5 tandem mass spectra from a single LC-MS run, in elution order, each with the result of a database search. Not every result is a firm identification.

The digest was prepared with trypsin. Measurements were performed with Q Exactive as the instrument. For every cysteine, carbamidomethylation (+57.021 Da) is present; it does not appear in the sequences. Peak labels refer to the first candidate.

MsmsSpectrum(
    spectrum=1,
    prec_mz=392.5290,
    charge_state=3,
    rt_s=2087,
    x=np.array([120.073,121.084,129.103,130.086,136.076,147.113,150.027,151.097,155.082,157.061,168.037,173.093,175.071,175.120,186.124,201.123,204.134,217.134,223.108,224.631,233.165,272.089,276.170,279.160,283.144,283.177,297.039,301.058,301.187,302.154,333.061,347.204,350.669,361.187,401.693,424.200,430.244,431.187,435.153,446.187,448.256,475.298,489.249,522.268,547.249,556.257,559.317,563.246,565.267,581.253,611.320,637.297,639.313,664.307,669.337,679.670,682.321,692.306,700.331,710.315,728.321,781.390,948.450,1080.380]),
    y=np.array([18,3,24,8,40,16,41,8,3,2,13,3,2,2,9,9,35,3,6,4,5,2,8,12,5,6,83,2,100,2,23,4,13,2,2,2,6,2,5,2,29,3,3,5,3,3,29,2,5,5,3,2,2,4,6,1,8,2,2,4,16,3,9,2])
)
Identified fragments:
147.11: y1 +K
204.13: y2 +G
301.19: y3 +P
151.10: y3++
448.26: y4 +F
224.63: y4++
611.32: y5 +Y
276.17: b2 +FK
565.27: b5 +N(+0.98)SS
728.32: b6 +Y
129.10: y1-H2O
130.09: y1-NH3
186.12: y2-H2O
283.18: y3-H2O
430.24: y4-H2O
547.25: b5-H2O
710.32: b6-H2O
700.33: a6
155.08: int. PG
157.06: int. SS-H2O
175.07: int. SS
136.08: imm(Y)
Rank 1: FKN(+0.98)SSYFPGK
Assignment confidence: 95%
Error: -0.6 ppm; Precursor neutral mass: 1174.565 Da

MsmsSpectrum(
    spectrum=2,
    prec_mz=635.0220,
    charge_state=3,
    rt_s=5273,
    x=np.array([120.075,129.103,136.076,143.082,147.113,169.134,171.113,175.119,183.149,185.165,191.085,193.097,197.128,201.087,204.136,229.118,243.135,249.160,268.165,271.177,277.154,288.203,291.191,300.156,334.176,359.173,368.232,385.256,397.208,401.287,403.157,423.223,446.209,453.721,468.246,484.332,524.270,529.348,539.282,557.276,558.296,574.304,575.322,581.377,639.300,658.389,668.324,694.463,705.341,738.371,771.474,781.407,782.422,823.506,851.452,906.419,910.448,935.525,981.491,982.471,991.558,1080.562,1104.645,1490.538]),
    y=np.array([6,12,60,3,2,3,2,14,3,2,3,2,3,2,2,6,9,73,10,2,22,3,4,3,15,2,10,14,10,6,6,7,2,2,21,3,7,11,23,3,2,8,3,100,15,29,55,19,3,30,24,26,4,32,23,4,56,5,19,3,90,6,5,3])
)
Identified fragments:
175.12: y1 +R
288.20: y2 +I
385.26: y3 +P
581.38: y5 +PV
291.19: y5++
694.46: y6 +L
823.51: y7 +E
268.17: b2 +(+26.02)-LQ
397.21: b3 +E
468.25: b4 +A
539.28: b5 +A
668.32: b6 +E
781.41: b7 +L
910.45: b8 +E
981.49: b9 +A
1080.56: b10 +V
271.18: y2-NH3
368.23: y3-NH3
1104.65: y10-H2O
143.08: int. AA
169.13: int. PV-CO
171.11: int. AV
197.13: int. PV
201.09: int. EA
229.12: int. VE
243.14: int. EL
300.16: int. EAV
Rank 1: (+26.02)-LQEAAELEAVELPVPIR
Assignment confidence: 90%
Error: -1.1 ppm; Precursor neutral mass: 1902.044 Da

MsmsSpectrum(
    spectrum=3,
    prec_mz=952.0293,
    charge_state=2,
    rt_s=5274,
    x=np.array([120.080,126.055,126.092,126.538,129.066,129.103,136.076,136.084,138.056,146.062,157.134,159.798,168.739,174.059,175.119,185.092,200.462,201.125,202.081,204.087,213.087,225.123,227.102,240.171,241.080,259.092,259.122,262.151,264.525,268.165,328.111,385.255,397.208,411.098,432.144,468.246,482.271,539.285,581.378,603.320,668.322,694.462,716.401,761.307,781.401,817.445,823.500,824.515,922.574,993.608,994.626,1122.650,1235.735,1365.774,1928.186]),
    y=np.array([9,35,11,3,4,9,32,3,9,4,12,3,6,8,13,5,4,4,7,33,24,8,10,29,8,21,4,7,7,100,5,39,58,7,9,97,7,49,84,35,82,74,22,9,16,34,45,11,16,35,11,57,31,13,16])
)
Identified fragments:
175.12: y1 +R
385.26: y3 +PI
581.38: y5 +PV
694.46: y6 +L
823.50: y7 +E
922.57: y8 +V
993.61: y9 +A
1122.65: y10 +E
1235.74: y11 +L
268.17: b2 +(+26.02)-LQ
397.21: b3 +E
468.25: b4 +A
539.29: b5 +A
668.32: b6 +E
781.40: b7 +L
240.17: a2
Rank 1: (+26.02)-LQEAAELEAVELPVPIR
Assignment confidence: 90%
Error: -1.1 ppm; Precursor neutral mass: 1902.044 Da

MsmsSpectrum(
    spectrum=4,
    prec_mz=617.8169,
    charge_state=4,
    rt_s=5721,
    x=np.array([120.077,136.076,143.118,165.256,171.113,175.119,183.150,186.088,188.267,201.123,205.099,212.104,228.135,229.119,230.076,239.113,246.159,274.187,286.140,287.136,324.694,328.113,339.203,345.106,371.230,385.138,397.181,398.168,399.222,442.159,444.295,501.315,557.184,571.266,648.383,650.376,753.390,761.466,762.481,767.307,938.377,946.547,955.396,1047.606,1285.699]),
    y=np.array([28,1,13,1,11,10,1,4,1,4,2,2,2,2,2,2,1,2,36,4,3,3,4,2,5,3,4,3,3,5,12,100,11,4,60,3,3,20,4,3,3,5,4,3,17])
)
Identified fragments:
175.12: y1 +R
274.19: y2 +V
444.30: y4 +GL
501.32: y5 +G
648.38: y6 +F
324.69: y6++
761.47: y7 +L
946.55: y9 +GQ
1047.61: y10 +T
171.11: b2 +GL
286.14: b3 +D
399.22: b4 +L
571.27: b6 +N(+0.98)G
955.40: b10
1285.70: y12-H2O
938.38: b10-NH3
143.12: a2
371.23: a4
186.09: int. GQ
201.12: int. LD-CO
205.10: int. FG
212.10: int. GGP
228.14: int. GGL
229.12: int. LD
230.08: int. N(+0.98)GG
287.14: int. QTG
328.11: int. PDD
339.20: int. PLQ
385.14: int. GPDD
Rank 1: GLDLN(+0.98)GGPDDPLQQTGQLFGGLVR
Assignment confidence: 90%
Error: +1.7 ppm; Precursor neutral mass: 2467.238 Da

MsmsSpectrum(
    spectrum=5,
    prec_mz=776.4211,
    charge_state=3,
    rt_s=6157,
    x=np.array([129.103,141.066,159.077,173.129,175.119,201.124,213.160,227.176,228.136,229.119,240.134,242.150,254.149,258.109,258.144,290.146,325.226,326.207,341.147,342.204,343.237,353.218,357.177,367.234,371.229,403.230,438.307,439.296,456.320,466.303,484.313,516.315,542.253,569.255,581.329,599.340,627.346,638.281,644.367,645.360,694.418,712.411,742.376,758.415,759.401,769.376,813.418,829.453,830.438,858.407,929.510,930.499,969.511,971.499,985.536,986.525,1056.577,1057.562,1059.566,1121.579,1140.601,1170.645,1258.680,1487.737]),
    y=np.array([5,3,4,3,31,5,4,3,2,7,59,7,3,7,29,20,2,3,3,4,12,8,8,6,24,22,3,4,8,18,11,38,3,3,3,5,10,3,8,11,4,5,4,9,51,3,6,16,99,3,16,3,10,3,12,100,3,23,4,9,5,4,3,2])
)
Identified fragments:
175.12: y1 +R
290.15: y2 +D
403.23: y3 +L
516.32: y4 +L
644.37: y5 +Q
759.40: y6 +N(+0.98)
830.44: y7 +A
929.51: y8 +V
986.53: y9 +G
1057.56: y10 +A
1170.65: y11 +L
159.08: b2 +GT
258.14: b3 +V
371.23: b4 +L
484.31: b5 +L
599.34: b6 +D
627.35: y5-NH3
742.38: y6-NH3
813.42: y7-NH3
141.07: b2-H2O
240.13: b3-H2O
353.22: b4-H2O
466.30: b5-H2O
581.33: b6-H2O
694.42: b7-H2O
343.24: a4
456.32: a5
173.13: int. TV-CO
201.12: int. TV
213.16: int. VL
227.18: int. LL
228.14: int. AGV
229.12: int. LD
242.15: int. LQ
258.11: int. QE
342.20: int. LLD
357.18: int. DLQ
Rank 1: GTVLLDLQETSLAGVAN(+0.98)QLLDR
Assignment confidence: 55%
Could also be: GTVLLDLQETSLAGVANQ(+0.98)LLDR (45%)
The site of the modification is ambiguous.
Precursor neutral mass: 2326.241 Da